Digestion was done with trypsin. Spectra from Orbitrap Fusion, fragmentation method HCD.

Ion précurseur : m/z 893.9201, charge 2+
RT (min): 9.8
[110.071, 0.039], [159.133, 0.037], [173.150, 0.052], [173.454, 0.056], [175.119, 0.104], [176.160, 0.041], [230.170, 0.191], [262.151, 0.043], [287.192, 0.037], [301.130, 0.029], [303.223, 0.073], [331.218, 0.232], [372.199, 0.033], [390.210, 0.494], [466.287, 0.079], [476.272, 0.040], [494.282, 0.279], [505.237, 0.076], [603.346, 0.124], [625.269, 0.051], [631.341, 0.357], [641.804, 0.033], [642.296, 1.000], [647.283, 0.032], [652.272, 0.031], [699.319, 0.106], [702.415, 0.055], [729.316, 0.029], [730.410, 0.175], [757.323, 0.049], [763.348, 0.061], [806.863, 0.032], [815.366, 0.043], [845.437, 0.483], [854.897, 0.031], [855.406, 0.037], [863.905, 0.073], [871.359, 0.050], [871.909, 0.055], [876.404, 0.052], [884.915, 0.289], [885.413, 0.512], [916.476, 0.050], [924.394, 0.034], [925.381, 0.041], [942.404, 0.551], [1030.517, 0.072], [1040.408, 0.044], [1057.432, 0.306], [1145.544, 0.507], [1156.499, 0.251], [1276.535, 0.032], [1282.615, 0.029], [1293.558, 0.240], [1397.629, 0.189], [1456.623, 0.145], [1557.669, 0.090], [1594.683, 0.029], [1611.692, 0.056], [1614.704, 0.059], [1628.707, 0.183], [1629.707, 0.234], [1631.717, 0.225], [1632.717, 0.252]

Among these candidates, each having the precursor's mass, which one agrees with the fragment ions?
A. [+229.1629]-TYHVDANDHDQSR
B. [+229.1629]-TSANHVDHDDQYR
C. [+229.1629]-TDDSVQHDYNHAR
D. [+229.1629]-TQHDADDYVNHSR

[+229.1629]-TYHVDANDHDQSR, listed as A.

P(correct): 0.99
Assigned peaks:
ion	m/z
immonium H	110.071
y1	175.119
intact tag	230.170
y2	262.151
internal YH	301.130
a1	303.223
b1	331.218
y3-H2O	372.199
y3	390.210
a2	466.287
b2-H2O	476.272
b2	494.282
y4	505.237
a3	603.346
y5-NH3	625.269
b3	631.341
b9^2+	641.804
y5	642.296
y11^2+	647.283
b10^2+	699.319
a4	702.415
b4	730.410
y6	757.323
b11^2+	763.348
b12^2+	806.863
b5	845.437
y7	871.359
prec-H2O^2+	884.915
prec-NH3^2+	885.413
b6	916.476
y8-H2O	924.394
y8-NH3	925.381
y8	942.404
b7	1030.517
y9-NH3	1040.408
y9	1057.432
b8	1145.544
y10	1156.499
y11-NH3	1276.535
y11	1293.558
b10	1397.629
y12	1456.623